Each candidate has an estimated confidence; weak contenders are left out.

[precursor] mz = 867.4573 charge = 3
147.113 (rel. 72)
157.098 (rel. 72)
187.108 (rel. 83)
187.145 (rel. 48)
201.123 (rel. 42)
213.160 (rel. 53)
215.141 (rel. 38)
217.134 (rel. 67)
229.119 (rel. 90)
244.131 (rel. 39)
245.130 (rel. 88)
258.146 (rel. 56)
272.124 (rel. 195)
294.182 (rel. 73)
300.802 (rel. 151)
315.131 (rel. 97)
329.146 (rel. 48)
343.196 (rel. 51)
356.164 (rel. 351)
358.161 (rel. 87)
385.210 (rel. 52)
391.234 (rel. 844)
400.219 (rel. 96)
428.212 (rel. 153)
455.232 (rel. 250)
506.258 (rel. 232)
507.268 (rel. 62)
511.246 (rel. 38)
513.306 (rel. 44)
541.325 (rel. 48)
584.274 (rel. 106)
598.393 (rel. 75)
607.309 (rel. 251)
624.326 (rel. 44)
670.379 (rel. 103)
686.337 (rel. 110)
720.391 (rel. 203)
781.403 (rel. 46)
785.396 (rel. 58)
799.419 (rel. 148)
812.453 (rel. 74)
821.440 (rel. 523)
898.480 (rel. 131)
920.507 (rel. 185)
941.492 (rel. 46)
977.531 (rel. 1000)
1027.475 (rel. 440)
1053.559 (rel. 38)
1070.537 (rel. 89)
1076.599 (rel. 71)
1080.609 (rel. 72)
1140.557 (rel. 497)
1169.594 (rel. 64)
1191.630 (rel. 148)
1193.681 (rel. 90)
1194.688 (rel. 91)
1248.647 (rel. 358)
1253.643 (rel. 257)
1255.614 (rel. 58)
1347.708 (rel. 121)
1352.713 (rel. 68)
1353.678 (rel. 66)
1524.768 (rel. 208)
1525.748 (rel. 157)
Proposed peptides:
#1 C[Pyro-carbamidomethyl]IVVEEGKEILVGDVGVTITDPFK: 70%
Annotated peaks: 977.531 is y9, 391.234 is y3, 821.440 is y7, 1140.557 is b10, 1027.475 is b9, 1248.647 is y12, 356.164 is b3, 1253.643 is b11, 607.309 is y5, 455.232 is b4, 506.258 is y4, 1524.768 is b14, 720.391 is y6, 272.124 is int VGD, 920.507 is y8, 1191.630 is y11, 1347.708 is y13, 584.274 is b5, 229.119 is int VE, 245.130 is int PF, 358.161 is int VEE, 294.182 is y2, 157.098 is int VG, 147.113 is y1, 1076.599 is y10, 1352.713 is b12, 217.134 is int PF-CO, 258.146 is int KE, 213.160 is int IV, 385.210 is int LVGD, 187.145 is int TI-CO, 329.146 is int GDVG, 201.123 is int VT, 215.141 is int TI

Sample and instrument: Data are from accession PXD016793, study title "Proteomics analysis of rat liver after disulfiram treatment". Derived from Rattus norvegicus. Sample conditions: strain: Sprague-Dawley; material: liver; treatment: none (standard diet alone); dose: 0 mg/kg body weight; medium: standard diet; time: 12 weeks. Proteolysis was carried out with trypsin. Run on Q Exactive, fragmented with HCD.